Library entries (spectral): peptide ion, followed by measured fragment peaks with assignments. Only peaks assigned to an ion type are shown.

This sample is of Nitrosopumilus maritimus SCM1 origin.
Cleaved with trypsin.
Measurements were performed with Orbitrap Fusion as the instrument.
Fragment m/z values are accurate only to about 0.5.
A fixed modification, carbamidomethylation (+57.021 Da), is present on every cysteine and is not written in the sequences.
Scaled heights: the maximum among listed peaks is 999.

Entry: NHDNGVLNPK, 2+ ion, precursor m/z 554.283
110.12 999 imm. H
129.11 960 y1-18
147.11 550 y1
226.14 355 y2-18
235.14 234 b2-17
244.15 734 y2
252.08 399 b2
350.24 229 b3-17
454.18 381 y4-17
481.29 217 b4
497.23 368 y9^2+
521.34 215 b5-17
545.27 481 parent-18^2+
750.44 263 b7
856.48 367 y8
864.41 207 b8
Probability: 99%

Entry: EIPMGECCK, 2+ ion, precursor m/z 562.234
129.04 121 y1-18
147.09 55 y1
215.19 636 a2
243.14 74 b2
289.12 28 y2-18
307.16 44 y2
441.19 999 y7^2+
467.13 93 y3
468.19 33 y3 iso1
553.34 108 parent-18^2+
653.31 614 y5
654.27 150 y5 iso1
784.34 486 y6
785.28 182 y6 iso1
863.42 50 y7-18
881.37 600 y7
959.42 39 b8-18
Probability: 99%